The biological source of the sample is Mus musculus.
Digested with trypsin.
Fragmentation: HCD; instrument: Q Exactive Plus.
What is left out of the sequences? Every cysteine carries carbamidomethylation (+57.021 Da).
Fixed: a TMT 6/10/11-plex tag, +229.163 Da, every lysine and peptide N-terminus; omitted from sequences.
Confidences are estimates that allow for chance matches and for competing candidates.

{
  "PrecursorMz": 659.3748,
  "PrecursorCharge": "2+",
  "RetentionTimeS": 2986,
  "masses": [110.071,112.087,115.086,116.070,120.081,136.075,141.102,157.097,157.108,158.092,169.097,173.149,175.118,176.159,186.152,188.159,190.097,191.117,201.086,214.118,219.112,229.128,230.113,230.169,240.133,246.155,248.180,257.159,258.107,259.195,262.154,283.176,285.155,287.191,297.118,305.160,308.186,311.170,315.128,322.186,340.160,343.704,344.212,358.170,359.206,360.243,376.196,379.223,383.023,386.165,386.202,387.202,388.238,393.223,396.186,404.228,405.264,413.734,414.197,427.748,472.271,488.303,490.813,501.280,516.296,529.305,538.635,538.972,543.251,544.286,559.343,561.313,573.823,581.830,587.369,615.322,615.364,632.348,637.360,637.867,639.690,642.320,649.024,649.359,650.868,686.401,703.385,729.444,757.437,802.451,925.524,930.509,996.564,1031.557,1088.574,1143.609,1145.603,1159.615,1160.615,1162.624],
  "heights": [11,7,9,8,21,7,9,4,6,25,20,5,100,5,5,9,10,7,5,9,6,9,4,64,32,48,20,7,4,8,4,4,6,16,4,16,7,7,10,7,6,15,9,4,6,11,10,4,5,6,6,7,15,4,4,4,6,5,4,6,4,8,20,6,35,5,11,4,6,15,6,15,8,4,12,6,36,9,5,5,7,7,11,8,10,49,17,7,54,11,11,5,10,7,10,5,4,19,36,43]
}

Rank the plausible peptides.
GTQVAAPAAFR 0.99

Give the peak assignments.
112.09	imm R-NH3
120.08	imm F
141.10	int AP-CO
157.11	y1-H2O
158.09	y1-NH3
169.10	int AP
175.12	y1
191.12	int AF-CO
219.11	int AF
230.11	int TQ
230.17	whole tag
240.13	int AAP
259.20	a1
287.19	b1
305.16	y2-NH3
311.17	int AAPA
322.19	y2
360.24	a2
376.20	y3-NH3
387.20	int PAAF
388.24	b2
393.22	y3
488.30	a3
516.30	b3
544.29	y5-NH3
561.31	y5
587.37	a4
615.32	y6-NH3
615.36	b4
632.35	y6
686.40	b5
703.39	y7
729.44	a6
757.44	b6
802.45	y8
925.52	b8
930.51	y9
996.56	b9
1031.56	y10

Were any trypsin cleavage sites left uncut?
None.